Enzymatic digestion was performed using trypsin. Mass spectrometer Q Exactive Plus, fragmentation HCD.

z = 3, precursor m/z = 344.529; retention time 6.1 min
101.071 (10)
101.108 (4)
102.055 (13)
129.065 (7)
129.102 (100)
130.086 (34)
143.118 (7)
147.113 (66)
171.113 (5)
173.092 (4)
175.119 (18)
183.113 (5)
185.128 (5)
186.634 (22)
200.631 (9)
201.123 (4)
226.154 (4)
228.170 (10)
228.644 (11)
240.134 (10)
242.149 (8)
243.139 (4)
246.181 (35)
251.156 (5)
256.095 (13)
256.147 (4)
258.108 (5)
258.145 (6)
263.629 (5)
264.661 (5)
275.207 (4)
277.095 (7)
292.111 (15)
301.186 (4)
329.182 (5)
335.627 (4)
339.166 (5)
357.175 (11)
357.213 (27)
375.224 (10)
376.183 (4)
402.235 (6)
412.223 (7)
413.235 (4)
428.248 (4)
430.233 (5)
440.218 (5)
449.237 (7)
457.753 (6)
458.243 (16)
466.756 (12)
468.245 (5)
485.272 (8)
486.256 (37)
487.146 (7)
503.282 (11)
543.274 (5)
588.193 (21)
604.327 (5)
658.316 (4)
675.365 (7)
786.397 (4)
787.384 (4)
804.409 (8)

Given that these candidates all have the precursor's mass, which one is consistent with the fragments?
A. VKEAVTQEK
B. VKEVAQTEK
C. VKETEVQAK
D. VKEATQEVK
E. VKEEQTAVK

D, that is, VKEATQEVK. Match counts for b and y ions: 8 for A, 7 for B, 6 for C, 13 for D and 9 for E.

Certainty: secure, 99%
Peak identities: y1-H2O+ (129.10) | y1+ (147.11) | y4-NH3+ (486.26) | y2+ (246.18) | y1-NH3+ (130.09) | b3+ (357.21) | y8-NH3++ (458.24) | E immonium (102.06) | y8++ (466.76) | int(QEV) (357.18) | y4+ (503.28) | Q immonium (101.07) | b2+ (228.17) | int(KE-H2O) (240.13) | y3+ (375.22) | y7+ (804.41) | y4-H2O+ (485.27) | y6+ (675.37) | y8-H2O++ (457.75) | int(KE) (258.15) | b6++ (329.18) | y5+ (604.33) | int(QEV-H2O) (339.17) | int(QE) (258.11) | b5-H2O++ (256.15) | K immonium (101.11) | y4-H2O++ (243.14) | y7-NH3+ (787.38) | b7+ (786.40) | int(AT) (173.09) | b4+ (428.25)